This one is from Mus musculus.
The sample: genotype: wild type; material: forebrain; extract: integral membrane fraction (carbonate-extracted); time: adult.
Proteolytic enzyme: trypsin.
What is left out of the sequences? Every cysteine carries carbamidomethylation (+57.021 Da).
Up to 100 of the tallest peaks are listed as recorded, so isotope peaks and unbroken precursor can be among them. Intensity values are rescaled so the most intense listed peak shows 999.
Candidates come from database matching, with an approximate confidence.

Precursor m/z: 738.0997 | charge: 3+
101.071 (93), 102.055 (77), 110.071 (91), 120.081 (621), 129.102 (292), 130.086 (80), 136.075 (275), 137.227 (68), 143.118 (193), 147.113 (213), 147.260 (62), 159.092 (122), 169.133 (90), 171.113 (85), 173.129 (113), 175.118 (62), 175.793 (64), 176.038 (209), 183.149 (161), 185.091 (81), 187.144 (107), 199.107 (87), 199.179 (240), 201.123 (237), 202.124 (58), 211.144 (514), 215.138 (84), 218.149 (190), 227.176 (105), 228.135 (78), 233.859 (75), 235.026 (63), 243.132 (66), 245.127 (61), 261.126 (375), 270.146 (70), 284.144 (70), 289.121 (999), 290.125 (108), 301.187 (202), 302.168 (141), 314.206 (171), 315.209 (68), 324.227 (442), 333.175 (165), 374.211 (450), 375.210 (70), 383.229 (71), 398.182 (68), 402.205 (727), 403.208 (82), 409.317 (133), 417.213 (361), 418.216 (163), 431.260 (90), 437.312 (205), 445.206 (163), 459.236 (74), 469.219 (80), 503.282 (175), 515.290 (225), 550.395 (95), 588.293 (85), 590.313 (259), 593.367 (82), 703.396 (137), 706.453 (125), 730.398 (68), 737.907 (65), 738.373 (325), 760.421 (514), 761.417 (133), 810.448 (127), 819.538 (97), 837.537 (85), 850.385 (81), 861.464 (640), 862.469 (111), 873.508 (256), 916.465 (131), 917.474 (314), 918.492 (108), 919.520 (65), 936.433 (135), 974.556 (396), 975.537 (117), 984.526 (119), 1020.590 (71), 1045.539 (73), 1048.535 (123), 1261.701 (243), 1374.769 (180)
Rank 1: (fo)-M(ox)LILPLIISSLITGLSGLDAK
Confidence in the match: 0.90
Alternatives: none
Mods: formylation on the N-terminus and oxidation on M1 | Chemical formula: C101H178N22O30S | Theoretical neutral mass: 2211.2800 Da | Mass error: -1.2 ppm | Share of listed intensity explained: 59% | Bonds covered: 15 of 20 | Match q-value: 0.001 | Taxon: Mus musculus
Fragment annotation:
129.10,y1-H2O+
130.09,y1-NH3+
143.12,internal-GL-CO
147.11,y1+
171.11,internal-GL
176.04,b1+
183.15,internal-LP-CO
187.14,internal-IT-CO
199.18,internal-LI-CO
201.12,y2-NH3+
202.12,y2-NH3+ 13C
211.14,internal-LP
215.14,internal-IT
218.15,y2+
227.18,internal-LI
261.13,a2+
289.12,b2+
290.13,b2+ 13C
314.21,internal-IIS
315.21,internal-IIS 13C
324.23,internal-ILP
333.18,y3+
374.21,a3+
402.21,b3+
403.21,b3+ 13C
437.31,internal-LILP
503.28,y5+
515.29,b4+
590.31,y6+
703.40,y7+
760.42,y8+
761.42,y8+ 13C
861.46,y9+
862.47,y9+ 13C
974.56,y10+
1261.70,y13+
1374.77,y14+